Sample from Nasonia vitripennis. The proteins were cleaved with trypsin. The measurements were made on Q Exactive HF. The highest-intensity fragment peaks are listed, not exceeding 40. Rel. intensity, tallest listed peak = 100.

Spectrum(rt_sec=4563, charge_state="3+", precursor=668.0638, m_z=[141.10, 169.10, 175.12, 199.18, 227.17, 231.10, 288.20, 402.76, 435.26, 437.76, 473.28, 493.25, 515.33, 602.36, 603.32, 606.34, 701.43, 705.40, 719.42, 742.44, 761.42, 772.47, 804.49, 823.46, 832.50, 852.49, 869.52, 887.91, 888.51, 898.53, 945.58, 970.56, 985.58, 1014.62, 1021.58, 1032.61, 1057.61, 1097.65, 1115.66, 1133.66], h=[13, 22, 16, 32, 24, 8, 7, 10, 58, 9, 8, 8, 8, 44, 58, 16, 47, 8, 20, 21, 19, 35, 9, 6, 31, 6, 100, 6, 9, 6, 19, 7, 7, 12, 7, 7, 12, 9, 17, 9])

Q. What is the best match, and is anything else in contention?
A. LLIGQHGILSTPAVSNIIR (prob. 99%)

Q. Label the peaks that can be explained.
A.
175.12,y1 +R
288.20,y2 +I
515.33,y4 +NI
602.36,y5 +S
701.43,y6 +V
772.47,y7 +A
869.52,y8 +P
435.26,y8++
970.56,y9 +T
888.51,y17++
227.17,b2 +LL
719.42,b7
832.50,b8 +I
945.58,b9 +L
1032.61,b10 +S
1133.66,b11 +T
852.49,y8-NH3
1115.66,b11-H2O
199.18,a2
141.10,int(PA-CO)
169.10,int(PA)

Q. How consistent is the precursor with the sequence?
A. That is an error of -2.0 ppm, since the calculated m/z is 668.0651.

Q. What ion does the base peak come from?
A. At m/z 869.52 the ion is y8, which denotes the last 8 residues (PAVSNIIR), charge 1+.

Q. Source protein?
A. phosphoglucomutase (alpha-D-glucose-1,6-bisphosphate-dependent) (100124235, A0A7M7LMW8), residues 86 to 104.

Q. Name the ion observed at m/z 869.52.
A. The ion y8 accounts for m/z 869.52: the last 8 residues (PAVSNIIR), charge 1+.